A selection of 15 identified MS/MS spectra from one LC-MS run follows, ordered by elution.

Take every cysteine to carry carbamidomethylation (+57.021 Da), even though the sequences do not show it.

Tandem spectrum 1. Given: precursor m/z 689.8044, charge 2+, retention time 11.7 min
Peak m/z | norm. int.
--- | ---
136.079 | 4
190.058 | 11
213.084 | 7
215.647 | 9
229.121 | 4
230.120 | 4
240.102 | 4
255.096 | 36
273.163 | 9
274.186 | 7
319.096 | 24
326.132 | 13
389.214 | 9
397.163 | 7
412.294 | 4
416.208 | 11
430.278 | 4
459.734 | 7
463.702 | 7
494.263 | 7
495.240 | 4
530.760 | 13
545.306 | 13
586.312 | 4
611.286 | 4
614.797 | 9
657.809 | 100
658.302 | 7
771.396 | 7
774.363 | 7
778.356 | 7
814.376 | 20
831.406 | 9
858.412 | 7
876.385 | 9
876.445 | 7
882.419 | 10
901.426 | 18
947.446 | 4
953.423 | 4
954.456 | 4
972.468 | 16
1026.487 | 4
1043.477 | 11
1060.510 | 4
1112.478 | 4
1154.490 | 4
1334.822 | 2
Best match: [Acetyl]-M[Oxidation]EAASGGGDDRVR
Confidence in the match: 90%
PTMs: acetylation on the N-terminus and oxidation on M1; Elemental formula: C52H87N19O23S; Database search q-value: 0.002
Annotated peaks: 255.10 -> b(2)-CH4SO, 274.19 -> y(2), 319.10 -> b(2), 326.13 -> b(3)-CH4SO, 416.21 -> y(8)++, 495.24 -> y(10)++, 530.76 -> y(11)++, 545.31 -> y(4), 814.38 -> y(8)-NH3, 831.41 -> y(8), 1043.48 -> y(11)-NH3, 1060.51 -> y(11)

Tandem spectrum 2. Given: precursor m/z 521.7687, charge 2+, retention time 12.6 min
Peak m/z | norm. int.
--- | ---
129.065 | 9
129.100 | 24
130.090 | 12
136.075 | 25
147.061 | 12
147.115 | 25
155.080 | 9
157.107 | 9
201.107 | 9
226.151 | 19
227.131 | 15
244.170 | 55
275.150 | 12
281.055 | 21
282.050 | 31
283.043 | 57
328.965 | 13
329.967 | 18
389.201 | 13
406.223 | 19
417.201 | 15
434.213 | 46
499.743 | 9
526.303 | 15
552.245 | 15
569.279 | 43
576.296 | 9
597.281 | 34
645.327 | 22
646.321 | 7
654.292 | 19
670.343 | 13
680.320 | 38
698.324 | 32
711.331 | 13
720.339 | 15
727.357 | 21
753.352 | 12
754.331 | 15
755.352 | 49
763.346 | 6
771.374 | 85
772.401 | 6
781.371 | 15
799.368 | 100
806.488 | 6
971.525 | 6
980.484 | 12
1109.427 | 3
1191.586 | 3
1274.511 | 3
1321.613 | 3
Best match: RYNYTTPK
Confidence in the match: 99%
PTMs: none; Elemental formula: C47H71N13O14; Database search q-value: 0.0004
Annotated peaks: 136.08 -> Y immonium, 147.12 -> y(1), 244.17 -> y(2), 406.22 -> a(3), 434.21 -> b(3), 569.28 -> a(4), 597.28 -> b(4), 680.32 -> b(5)-H2O, 698.32 -> b(5), 771.37 -> a(6), 781.37 -> b(6)-H2O, 799.37 -> b(6)

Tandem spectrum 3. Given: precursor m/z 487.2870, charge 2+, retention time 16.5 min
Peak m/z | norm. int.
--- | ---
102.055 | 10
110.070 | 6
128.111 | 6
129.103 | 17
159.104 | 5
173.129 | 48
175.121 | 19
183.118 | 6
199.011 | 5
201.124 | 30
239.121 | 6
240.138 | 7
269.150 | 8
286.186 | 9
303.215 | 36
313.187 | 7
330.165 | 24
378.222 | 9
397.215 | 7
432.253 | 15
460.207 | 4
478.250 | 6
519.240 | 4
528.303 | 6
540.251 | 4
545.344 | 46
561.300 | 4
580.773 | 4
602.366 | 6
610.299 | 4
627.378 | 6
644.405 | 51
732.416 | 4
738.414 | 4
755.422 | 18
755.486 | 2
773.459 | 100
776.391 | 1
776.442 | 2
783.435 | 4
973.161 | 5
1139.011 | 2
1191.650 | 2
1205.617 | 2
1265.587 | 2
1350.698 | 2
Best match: SIEVIEKR
Confidence in the match: 99%
PTMs: none; Elemental formula: C42H76N12O14; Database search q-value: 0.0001
Annotated peaks: 102.06 -> E immonium, 173.13 -> a(2), 175.12 -> y(1), 201.12 -> b(2), 286.19 -> y(2)-NH3, 303.22 -> y(2), 330.17 -> b(3), 378.22 -> y(6)-H2O++, 432.25 -> y(3), 545.34 -> y(4), 627.38 -> y(5)-NH3, 644.41 -> y(5), 773.46 -> y(6)

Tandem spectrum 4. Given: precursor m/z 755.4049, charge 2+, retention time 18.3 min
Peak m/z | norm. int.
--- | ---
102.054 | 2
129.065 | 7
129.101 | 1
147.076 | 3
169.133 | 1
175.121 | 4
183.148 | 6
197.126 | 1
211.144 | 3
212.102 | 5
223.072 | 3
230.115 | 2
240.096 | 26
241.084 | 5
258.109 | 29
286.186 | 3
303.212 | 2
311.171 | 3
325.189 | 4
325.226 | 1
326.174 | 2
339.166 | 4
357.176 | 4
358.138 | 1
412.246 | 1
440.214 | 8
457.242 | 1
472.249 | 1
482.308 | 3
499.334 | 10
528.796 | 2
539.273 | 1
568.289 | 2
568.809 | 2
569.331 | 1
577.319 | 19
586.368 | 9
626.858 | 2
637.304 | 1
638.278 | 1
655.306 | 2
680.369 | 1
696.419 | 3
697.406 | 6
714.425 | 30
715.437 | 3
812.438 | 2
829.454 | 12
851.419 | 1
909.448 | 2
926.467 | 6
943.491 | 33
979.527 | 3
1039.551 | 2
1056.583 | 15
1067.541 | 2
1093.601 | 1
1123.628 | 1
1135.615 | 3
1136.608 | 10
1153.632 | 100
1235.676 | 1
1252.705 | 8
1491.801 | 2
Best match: EQVPLNDQSPVKR
Confidence in the match: 99%
PTMs: none; Elemental formula: C64H108N20O22; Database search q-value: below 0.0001
Annotated peaks: 102.05 -> a(1), 175.12 -> y(1), 183.15 -> int PL-CO, 211.14 -> int PL, 230.12 -> a(2), 240.10 -> b(2)-H2O, 241.08 -> b(2)-NH3, 258.11 -> b(2), 286.19 -> y(2)-NH3, 303.21 -> y(2), 325.19 -> int QVP, 325.23 -> int PVK, 339.17 -> b(3)-H2O, 357.18 -> b(3), 358.14 -> int NDQ, 440.21 -> int PLND, 472.25 -> y(8)++, 482.31 -> y(4)-NH3, 499.33 -> y(4), 528.80 -> y(9)++, 568.81 -> y(10)-NH3++, 569.33 -> y(5)-NH3, 577.32 -> y(10)++, 586.37 -> y(5), 626.86 -> y(11)++, 655.31 -> int PLNDQS, 696.42 -> y(6)-H2O, 697.41 -> y(6)-NH3, 714.43 -> y(6), 812.44 -> y(7)-NH3, 829.45 -> y(7), 926.47 -> y(8)-NH3, 943.49 -> y(8), 1039.55 -> y(9)-NH3, 1056.58 -> y(9), 1135.62 -> y(10)-H2O, 1136.61 -> y(10)-NH3, 1153.63 -> y(10), 1235.68 -> y(11)-NH3, 1252.71 -> y(11)

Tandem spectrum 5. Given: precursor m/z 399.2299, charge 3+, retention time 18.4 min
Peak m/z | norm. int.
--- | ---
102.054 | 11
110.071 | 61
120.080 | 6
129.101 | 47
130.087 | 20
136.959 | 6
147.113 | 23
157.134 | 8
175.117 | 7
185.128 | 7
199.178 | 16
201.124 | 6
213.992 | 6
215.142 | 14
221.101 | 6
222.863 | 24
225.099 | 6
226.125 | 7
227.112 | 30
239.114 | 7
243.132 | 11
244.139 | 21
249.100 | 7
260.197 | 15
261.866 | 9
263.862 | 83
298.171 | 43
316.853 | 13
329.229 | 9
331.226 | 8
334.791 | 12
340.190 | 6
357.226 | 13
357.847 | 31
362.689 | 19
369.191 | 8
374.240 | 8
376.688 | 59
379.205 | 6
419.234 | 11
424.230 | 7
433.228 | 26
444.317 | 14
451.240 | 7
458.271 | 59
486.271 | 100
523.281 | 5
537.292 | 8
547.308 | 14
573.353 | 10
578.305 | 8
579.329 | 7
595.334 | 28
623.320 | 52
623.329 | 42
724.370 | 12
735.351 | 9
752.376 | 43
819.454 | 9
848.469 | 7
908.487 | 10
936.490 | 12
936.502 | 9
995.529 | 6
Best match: SRLEHELAIK
Confidence in the match: 99%
PTMs: none; Elemental formula: C52H90N16O16; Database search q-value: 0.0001
Annotated peaks: 102.05 -> E immonium, 110.07 -> H immonium, 129.10 -> y(1)-H2O, 130.09 -> y(1)-NH3, 147.11 -> y(1), 157.13 -> int LA-CO, 185.13 -> int LA, 227.11 -> b(2)-NH3, 243.13 -> int LE, 244.14 -> b(2), 260.20 -> y(2), 329.23 -> a(3), 357.23 -> b(3), 376.69 -> b(6)++, 424.23 -> b(7)-H2O++, 433.23 -> b(7)++, 444.32 -> y(4), 458.27 -> a(4), 486.27 -> b(4), 573.35 -> y(5), 595.33 -> a(5), 623.33 -> b(5), 724.37 -> a(6), 735.35 -> b(6)-NH3, 752.38 -> b(6), 936.49 -> b(8)

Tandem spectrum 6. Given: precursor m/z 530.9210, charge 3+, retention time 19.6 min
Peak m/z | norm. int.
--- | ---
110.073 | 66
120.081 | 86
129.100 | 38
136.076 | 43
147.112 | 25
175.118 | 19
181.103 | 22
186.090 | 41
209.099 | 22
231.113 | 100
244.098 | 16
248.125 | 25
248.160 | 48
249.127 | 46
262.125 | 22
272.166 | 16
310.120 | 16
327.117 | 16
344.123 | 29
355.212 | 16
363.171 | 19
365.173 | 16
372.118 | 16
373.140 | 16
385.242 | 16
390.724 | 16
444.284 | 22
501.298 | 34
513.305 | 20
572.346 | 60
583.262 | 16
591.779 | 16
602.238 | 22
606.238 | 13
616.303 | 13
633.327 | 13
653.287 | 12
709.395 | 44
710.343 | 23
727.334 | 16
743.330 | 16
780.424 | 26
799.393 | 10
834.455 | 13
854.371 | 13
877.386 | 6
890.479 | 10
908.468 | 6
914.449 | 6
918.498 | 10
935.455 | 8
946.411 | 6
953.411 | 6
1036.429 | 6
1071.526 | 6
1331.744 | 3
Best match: EFNEYQAHAGPVTK
Confidence in the match: 99%
PTMs: none; Elemental formula: C71H103N19O23; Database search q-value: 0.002
Annotated peaks: 110.07 -> H immonium, 120.08 -> F immonium, 136.08 -> Y immonium, 147.11 -> y(1), 248.16 -> y(2), 249.13 -> a(2), 363.17 -> a(3), 390.72 -> y(8)++, 444.28 -> y(4), 501.30 -> y(5), 572.35 -> y(6), 709.40 -> y(7), 780.42 -> y(8), 890.48 -> y(9)-H2O

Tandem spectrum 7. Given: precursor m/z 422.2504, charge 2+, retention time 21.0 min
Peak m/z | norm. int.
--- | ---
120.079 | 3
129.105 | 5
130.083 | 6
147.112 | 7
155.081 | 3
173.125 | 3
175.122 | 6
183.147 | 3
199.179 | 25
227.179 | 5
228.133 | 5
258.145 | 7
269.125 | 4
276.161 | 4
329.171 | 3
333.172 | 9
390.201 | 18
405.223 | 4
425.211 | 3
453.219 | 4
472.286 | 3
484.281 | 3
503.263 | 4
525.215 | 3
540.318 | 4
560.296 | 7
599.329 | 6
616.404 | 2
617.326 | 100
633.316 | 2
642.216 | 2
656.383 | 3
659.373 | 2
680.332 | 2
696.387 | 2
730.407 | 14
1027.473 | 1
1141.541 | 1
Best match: LIGGLGGEK
Confidence in the match: 99%
PTMs: none; Elemental formula: C37H66N10O12; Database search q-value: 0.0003
Annotated peaks: 147.11 -> y(1), 199.18 -> a(2), 227.18 -> b(2), 228.13 -> int IGG, 258.15 -> y(2)-H2O, 333.17 -> y(3), 390.20 -> y(4), 560.30 -> y(6), 617.33 -> y(7), 730.41 -> y(8)

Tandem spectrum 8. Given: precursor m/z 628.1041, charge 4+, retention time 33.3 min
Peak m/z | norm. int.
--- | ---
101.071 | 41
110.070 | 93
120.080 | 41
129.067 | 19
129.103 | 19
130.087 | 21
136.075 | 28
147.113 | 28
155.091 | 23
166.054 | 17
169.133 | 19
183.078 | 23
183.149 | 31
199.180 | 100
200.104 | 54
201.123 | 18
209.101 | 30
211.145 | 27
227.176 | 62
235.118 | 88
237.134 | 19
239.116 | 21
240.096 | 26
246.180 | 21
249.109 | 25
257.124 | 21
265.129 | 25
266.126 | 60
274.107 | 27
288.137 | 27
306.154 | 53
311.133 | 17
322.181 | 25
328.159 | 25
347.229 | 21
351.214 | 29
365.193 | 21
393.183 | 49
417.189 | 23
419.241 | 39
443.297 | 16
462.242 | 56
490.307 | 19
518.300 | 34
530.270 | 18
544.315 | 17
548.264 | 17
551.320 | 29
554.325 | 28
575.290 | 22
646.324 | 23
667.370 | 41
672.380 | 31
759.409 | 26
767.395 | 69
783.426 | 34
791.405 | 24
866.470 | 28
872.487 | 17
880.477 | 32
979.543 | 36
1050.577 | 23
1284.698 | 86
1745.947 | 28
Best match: LLAQQPLPVHQPHALVSEGFTVK
Confidence in the match: 99%
PTMs: none; Elemental formula: C116H185N31O31; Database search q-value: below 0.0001
Annotated peaks: 101.07 -> Q immonium, 110.07 -> H immonium, 120.08 -> F immonium, 129.10 -> y(1)-H2O, 130.09 -> y(1)-NH3, 147.11 -> y(1), 199.18 -> a(2), 227.18 -> b(2), 246.18 -> y(2), 306.15 -> int PHA, 328.16 -> int AQQ, 347.23 -> y(3), 365.19 -> int VHQ, 419.24 -> int PHAL, 551.32 -> y(5), 554.33 -> b(5), 672.38 -> int PLPVHQ, 767.40 -> y(7), 866.47 -> y(8), 979.54 -> y(9), 1050.58 -> y(10), 1284.70 -> y(12), 1745.95 -> y(16)

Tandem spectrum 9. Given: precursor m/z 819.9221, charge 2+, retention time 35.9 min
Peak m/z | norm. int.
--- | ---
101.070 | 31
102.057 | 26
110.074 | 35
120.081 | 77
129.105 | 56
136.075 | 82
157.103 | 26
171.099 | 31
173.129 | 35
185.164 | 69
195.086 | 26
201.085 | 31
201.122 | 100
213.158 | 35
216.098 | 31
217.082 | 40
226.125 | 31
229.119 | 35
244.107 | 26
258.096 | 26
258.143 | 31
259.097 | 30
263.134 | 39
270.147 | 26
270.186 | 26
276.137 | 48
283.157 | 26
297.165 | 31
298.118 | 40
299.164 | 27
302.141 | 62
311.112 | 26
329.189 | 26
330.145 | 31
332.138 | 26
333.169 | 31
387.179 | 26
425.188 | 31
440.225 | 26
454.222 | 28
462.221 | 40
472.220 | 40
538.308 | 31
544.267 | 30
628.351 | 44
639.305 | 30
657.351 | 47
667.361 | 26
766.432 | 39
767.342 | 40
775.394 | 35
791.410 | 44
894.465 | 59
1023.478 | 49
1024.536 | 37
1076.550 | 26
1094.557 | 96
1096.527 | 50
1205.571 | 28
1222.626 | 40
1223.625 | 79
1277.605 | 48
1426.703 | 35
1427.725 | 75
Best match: VIGFQAEEVQTVYR
Confidence in the match: 90%
PTMs: none; Elemental formula: C74H115N19O23; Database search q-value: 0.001
Annotated peaks: 102.06 -> E immonium, 120.08 -> F immonium, 136.08 -> Y immonium, 185.16 -> a(2), 213.16 -> b(2), 270.19 -> b(3), 538.31 -> y(4), 894.47 -> y(7), 1076.55 -> y(9)-H2O, 1094.56 -> y(9), 1205.57 -> y(10)-NH3, 1222.63 -> y(10), 1426.70 -> y(12)

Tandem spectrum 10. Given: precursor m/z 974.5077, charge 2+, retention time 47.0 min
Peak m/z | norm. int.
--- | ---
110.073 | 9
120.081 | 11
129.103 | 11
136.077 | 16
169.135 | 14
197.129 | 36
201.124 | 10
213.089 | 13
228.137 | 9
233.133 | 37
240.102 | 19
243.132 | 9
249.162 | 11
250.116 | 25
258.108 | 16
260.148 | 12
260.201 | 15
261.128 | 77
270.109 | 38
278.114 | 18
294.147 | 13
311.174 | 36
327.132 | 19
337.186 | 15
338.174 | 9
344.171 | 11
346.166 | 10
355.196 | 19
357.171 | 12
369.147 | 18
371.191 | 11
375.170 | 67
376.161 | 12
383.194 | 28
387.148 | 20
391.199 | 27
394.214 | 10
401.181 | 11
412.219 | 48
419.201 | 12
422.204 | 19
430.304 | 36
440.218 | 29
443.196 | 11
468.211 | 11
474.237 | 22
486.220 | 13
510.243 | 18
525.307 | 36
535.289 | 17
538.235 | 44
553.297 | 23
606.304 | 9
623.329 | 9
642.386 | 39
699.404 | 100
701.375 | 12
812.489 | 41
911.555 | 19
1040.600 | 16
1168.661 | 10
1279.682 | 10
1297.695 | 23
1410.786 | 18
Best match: M[Oxidation]LNYIEQEVIGPDGLIK
Confidence in the match: 99%
PTMs: oxidation on M1; Elemental formula: C87H142N20O28S; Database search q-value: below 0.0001
Annotated peaks: 129.10 -> y(1)-H2O, 136.08 -> Y immonium, 197.13 -> b(2)-CH4SO, 213.09 -> int PD, 228.14 -> int LN, 233.13 -> a(2), 258.11 -> int EQ, 260.20 -> y(2), 261.13 -> b(2), 270.11 -> int GPD, 278.11 -> int NY, 311.17 -> b(3)-CH4SO, 327.13 -> int GPDG, 371.19 -> int IEQ, 375.17 -> b(3), 383.19 -> int IGPD, 391.20 -> int LNY, 430.30 -> y(4), 474.24 -> b(4)-CH4SO, 486.22 -> int EQEV, 510.24 -> a(4), 538.24 -> b(4), 642.39 -> y(6), 699.40 -> y(7), 812.49 -> y(8), 911.56 -> y(9), 1040.60 -> y(10), 1168.66 -> y(11), 1279.68 -> y(12)-H2O, 1297.70 -> y(12), 1410.79 -> y(13)

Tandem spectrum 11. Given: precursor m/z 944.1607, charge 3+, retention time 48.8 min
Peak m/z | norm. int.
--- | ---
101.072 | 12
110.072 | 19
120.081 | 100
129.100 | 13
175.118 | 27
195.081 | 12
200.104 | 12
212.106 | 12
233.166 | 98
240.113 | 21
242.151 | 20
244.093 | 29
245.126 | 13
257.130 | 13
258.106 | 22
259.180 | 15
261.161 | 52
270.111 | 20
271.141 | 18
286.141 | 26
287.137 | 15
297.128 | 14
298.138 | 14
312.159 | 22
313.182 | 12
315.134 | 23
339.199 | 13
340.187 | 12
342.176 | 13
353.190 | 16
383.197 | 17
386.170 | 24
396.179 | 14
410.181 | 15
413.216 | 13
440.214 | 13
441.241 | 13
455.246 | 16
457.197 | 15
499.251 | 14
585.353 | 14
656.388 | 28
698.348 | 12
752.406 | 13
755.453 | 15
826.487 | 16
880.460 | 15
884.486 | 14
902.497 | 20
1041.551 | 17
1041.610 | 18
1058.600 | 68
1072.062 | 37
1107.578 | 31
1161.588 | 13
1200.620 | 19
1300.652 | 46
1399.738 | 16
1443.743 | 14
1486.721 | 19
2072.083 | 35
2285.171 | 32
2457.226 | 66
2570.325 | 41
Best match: FLIGDAAAAQLQQSVGSDSQAVASALRR
Confidence in the match: 90%
PTMs: none; Elemental formula: C120H200N38O41; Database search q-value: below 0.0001
Annotated peaks: 101.07 -> Q immonium, 120.08 -> F immonium, 175.12 -> y(1), 200.10 -> int AQ, 233.17 -> a(2), 242.15 -> int QL, 244.09 -> int GDA, 258.11 -> int DAA, 261.16 -> b(2), 271.14 -> int AAQ, 286.14 -> int IGD, 287.14 -> int SQA, 342.18 -> int AAAQ, 585.35 -> y(5)-NH3, 656.39 -> y(6)-NH3, 752.41 -> y(15)++, 755.45 -> y(7)-NH3, 826.49 -> y(8)-NH3, 880.46 -> y(17)++, 1058.60 -> y(10), 1072.06 -> y(21)++, 1107.58 -> y(22)++, 1200.62 -> y(24)++, 1300.65 -> y(13)-NH3, 1399.74 -> y(14)-NH3, 2072.08 -> y(20), 2285.17 -> y(23), 2457.23 -> y(25), 2570.33 -> y(26)

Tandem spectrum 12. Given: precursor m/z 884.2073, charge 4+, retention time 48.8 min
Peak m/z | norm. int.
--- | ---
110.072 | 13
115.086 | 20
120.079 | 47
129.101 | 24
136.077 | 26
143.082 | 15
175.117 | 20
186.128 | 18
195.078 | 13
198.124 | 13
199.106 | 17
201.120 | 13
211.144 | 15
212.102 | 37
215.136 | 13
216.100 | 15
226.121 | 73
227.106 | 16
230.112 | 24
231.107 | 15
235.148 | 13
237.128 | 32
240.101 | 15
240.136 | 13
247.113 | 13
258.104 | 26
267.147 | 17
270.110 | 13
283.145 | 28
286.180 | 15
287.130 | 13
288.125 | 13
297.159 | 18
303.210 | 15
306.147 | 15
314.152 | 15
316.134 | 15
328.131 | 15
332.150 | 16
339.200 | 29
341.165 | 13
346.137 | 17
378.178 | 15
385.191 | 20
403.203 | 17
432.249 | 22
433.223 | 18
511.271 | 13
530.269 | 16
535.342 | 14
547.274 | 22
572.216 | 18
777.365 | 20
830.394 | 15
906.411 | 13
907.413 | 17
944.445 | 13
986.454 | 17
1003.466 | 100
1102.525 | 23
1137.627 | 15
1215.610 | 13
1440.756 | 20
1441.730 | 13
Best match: AASAFFTYVSLSQEGKPLPVPQLVPETEDEKR
Confidence in the match: 90%
PTMs: none; Elemental formula: C160H249N39O51; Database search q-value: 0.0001
Annotated peaks: 115.09 -> a(2), 120.08 -> F immonium, 136.08 -> Y immonium, 143.08 -> b(2), 175.12 -> y(1), 212.10 -> b(3)-H2O, 230.11 -> b(3), 283.15 -> b(4)-H2O, 286.18 -> y(2)-NH3, 303.21 -> y(2), 339.20 -> int PQL, 432.25 -> y(3), 547.27 -> y(4), 572.22 -> int PETED, 777.37 -> y(6), 906.41 -> y(7), 986.45 -> y(8)-NH3, 1003.47 -> y(8), 1102.53 -> y(9), 1215.61 -> y(10)

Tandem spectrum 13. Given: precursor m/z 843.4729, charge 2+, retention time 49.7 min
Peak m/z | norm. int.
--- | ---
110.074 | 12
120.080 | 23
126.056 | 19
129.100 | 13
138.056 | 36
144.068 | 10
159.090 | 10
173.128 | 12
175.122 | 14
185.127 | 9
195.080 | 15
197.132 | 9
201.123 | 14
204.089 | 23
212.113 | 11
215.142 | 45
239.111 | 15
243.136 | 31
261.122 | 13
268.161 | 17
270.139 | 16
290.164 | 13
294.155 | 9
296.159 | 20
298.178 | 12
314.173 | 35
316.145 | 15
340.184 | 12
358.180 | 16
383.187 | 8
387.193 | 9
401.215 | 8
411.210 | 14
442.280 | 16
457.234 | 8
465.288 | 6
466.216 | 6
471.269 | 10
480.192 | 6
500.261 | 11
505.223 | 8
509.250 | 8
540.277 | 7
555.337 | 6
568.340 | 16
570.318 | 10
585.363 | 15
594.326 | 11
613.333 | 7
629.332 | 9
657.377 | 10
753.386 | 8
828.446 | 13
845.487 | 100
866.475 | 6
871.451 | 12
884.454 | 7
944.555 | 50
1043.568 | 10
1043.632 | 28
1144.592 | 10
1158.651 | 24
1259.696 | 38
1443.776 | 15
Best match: EIAITDVVPYPISLR
Confidence in the match: 99%
PTMs: none; Elemental formula: C78H128N18O23; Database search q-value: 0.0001
Annotated peaks: 173.13 -> int IS-CO, 175.12 -> y(1), 185.13 -> int IA, 201.12 -> int IS, 215.14 -> a(2), 243.14 -> b(2), 261.12 -> int PY, 296.16 -> b(3)-H2O, 298.18 -> int PIS, 314.17 -> b(3), 568.34 -> y(5)-NH3, 585.36 -> y(5), 828.45 -> y(7)-NH3, 845.49 -> y(7), 944.56 -> y(8), 1043.63 -> y(9), 1158.65 -> y(10), 1259.70 -> y(11)

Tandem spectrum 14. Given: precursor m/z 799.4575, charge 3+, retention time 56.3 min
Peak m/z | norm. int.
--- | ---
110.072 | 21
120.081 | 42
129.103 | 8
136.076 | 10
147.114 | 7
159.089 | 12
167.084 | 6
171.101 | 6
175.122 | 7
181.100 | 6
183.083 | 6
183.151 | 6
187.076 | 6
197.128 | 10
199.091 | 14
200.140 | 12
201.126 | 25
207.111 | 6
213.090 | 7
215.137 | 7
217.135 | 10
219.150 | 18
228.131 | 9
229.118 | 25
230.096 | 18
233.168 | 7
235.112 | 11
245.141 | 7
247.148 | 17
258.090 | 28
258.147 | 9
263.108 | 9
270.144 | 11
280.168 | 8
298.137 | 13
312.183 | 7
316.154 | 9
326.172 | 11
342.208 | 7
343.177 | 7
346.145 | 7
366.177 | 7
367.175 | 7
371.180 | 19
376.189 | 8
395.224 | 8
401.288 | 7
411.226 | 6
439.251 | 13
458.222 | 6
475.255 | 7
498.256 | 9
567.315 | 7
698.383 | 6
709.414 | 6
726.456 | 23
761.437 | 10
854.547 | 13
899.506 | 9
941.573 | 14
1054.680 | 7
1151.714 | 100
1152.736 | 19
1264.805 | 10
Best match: VFLDLSSLPCIPLSKPVELLR
Confidence in the match: 99%
PTMs: only the fixed ones; Elemental formula: C111H186N26O30S; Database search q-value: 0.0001
Annotated peaks: 120.08 -> F immonium, 175.12 -> y(1), 219.15 -> a(2), 247.15 -> b(2), 326.17 -> int PVE, 376.19 -> int FLD, 401.29 -> y(3), 475.26 -> b(4), 709.41 -> y(6)-NH3, 726.46 -> y(6), 761.44 -> y(13)++, 854.55 -> y(7), 941.57 -> y(8), 1054.68 -> y(9), 1151.71 -> y(10), 1264.81 -> y(11)

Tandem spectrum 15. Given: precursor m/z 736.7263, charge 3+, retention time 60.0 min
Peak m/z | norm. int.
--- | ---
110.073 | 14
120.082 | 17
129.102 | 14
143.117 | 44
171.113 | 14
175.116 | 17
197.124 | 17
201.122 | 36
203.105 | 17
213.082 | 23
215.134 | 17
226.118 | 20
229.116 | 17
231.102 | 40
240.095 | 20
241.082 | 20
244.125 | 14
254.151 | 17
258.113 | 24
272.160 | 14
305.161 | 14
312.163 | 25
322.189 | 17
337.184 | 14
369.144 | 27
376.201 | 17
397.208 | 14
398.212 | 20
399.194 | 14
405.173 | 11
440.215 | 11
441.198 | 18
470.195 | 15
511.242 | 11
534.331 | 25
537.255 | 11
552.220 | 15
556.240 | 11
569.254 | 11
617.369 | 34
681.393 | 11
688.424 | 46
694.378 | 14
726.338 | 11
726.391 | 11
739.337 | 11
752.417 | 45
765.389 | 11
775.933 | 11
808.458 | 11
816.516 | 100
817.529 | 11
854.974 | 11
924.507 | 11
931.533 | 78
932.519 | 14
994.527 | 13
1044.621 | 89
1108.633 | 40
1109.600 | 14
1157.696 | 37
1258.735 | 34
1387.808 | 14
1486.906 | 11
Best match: GLTEQEVETILDKAM[Oxidation]VLFR
Confidence in the match: 99%
PTMs: oxidation on M15; Elemental formula: C97H162N24O32S; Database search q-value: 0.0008
Annotated peaks: 120.08 -> F immonium, 143.12 -> a(2), 171.11 -> b(2), 175.12 -> y(1), 254.15 -> b(3)-H2O, 272.16 -> b(3), 305.16 -> y(2)-NH3, 322.19 -> y(2), 511.24 -> b(5)-H2O, 534.33 -> y(4), 726.39 -> y(12)++, 752.42 -> y(6), 775.93 -> y(13)++, 931.53 -> y(8)-CH4SO, 1044.62 -> y(9)-CH4SO, 1108.63 -> y(9), 1157.70 -> y(10)-CH4SO

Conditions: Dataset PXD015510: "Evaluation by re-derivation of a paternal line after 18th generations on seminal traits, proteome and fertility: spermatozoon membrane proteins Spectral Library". Sampled organism(s): Oryctolagus cuniculus cuniculus. The study asks whether 18 generations of selection for daily growth in a paternal rabbit line changed seminal traits, seminal plasma and sperm proteome, and fertility, comparing two groups re-derived from vitrified embryos. This dataset is the spectral library for spermatozoon membrane proteins, built from a pool of all membrane samples. Pooled sperm membrane protein extracts resolved by 1D SDS-PAGE, 5 gel slices in-gel trypsin digested; nanoLC C18 30-min gradient on TripleTOF 5600, data-dependent acquisition for SWATH spectral library. The sample: strain: paternal line R; material: spermatozoa. Protein digestion was performed with trypsin. Source instrument: TripleTOF 5600.